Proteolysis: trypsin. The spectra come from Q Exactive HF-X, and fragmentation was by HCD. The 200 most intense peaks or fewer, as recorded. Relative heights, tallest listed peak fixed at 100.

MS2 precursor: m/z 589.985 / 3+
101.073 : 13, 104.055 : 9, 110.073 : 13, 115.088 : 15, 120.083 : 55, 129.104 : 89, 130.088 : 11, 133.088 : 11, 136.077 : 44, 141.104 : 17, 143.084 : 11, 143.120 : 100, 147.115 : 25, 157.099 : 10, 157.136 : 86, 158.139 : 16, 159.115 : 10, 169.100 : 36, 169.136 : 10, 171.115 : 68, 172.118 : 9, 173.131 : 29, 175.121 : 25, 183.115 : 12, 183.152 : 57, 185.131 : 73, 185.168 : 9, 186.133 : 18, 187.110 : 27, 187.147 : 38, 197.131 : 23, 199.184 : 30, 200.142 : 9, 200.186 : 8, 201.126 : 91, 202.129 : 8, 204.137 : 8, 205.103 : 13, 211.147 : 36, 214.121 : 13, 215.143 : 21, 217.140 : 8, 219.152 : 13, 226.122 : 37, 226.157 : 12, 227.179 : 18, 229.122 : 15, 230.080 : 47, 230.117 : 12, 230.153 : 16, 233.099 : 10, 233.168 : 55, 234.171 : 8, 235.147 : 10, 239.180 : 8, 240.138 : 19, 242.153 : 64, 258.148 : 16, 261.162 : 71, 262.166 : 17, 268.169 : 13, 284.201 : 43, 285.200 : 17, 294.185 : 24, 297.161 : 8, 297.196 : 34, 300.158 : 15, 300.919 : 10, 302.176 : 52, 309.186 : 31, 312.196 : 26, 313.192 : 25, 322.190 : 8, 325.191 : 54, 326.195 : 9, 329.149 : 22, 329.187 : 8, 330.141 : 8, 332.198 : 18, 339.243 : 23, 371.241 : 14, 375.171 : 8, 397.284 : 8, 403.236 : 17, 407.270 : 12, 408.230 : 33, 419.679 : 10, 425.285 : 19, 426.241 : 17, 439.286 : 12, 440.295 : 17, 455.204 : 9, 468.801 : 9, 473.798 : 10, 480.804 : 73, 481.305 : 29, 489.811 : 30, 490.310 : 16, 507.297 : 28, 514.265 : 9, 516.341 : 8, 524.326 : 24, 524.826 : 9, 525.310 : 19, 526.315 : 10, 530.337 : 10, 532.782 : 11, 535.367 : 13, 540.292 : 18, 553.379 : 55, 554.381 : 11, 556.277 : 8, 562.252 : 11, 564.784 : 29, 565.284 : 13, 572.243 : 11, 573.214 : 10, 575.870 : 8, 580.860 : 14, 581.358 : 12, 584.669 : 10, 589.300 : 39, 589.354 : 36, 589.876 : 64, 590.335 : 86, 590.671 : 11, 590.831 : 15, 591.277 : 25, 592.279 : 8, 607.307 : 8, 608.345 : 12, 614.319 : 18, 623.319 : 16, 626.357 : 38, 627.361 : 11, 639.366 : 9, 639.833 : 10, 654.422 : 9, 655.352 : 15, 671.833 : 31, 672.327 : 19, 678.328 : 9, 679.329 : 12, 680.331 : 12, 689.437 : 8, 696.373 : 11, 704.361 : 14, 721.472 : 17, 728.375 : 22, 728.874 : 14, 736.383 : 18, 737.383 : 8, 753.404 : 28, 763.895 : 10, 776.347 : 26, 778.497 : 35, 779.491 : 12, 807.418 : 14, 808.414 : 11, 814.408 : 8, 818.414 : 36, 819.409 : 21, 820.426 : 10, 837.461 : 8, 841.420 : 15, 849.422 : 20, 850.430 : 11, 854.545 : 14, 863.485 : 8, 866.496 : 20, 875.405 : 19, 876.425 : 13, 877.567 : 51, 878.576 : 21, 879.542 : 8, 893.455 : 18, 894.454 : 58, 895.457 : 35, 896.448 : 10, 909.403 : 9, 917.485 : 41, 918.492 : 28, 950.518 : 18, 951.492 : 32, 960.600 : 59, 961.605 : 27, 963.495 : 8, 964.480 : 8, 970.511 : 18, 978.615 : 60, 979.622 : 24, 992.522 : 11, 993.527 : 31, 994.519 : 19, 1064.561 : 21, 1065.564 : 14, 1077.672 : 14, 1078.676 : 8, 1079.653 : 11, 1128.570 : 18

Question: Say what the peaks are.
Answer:
mz,ion
143.12,a2
129.10,y1-H2O
261.16,y3
171.12,b2
242.15,b3
671.83,y13^2
564.78,y11^2
753.40,y8
187.11,y2-NH3
313.19,b4
147.12,y1
728.38,y14^2
1064.56,y11-CH4SO
866.50,y9
1128.57,y11
332.20,y4
614.32,y12^2
540.29,y6
736.38,y8-NH3
262.17,y3 isotope
403.24,y5
728.87,y14^2 isotope
1065.56,b11-CH4SO
110.07,imm H
565.28,y11^2 isotope
130.09,y1-NH3
532.78,y11-CH4SO^2
696.37,y14-CH4SO^2
639.83,y13-CH4SO^2
763.90,y15^2
172.12,b2 isotope
104.06,imm M
639.37,y7
737.38,y8-NH3 isotope
204.14,y2

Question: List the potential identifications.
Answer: GLAALDVDM(+15.99)INVHAAGGK (prob. 0.90)

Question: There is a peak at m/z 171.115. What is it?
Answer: What appears at m/z 171.115 is b2, namely the first 2 residues (GL), charge 1+.

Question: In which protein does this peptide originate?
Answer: Orotidine 5'-phosphate decarboxylase (pyrF, A0A2R8A063, Carnobacterium divergens), residues 75 to 92; it is shared, with other genes numbering 1.

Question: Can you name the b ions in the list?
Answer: b2, b3 and b4.